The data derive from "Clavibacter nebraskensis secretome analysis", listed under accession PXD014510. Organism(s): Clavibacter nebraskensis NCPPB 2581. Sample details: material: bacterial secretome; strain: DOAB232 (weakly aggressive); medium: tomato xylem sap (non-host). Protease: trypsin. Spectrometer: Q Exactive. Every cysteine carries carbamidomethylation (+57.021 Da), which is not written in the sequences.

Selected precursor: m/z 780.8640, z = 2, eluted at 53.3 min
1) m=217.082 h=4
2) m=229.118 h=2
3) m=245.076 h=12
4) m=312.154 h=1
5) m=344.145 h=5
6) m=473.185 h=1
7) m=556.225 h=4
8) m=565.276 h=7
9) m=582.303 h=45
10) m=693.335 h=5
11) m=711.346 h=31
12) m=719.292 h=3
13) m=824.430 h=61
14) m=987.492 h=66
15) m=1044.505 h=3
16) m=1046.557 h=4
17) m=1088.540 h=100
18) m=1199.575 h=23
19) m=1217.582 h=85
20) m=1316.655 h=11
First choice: DEVETYIEPYFR
Certainty: 0.99
Modified residues: none
Formula: C72H101N15O24
Matched intensity: 98%
Source protein: Conserved secreted protein (CMN_00309, A0AAI8ZFZ3)
Organism: Clavibacter nebraskensis
Precursor neutral mass: 1559.713 Da
Order not shown by the fragments: D1-E2, P9-R12
Fragment assignments: 217.082 (a2), 229.118 (int. EV), 245.076 (b2), 344.145 (b3), 473.185 (b4), 556.225 (b5-H2O), 565.276 (y4-NH3), 582.303 (y4), 693.335 (y5-H2O), 711.346 (y5), 719.292 (b6-H2O), 824.430 (y6), 987.492 (y7), 1088.540 (y8), 1199.575 (y9-H2O), 1217.582 (y9), 1316.655 (y10)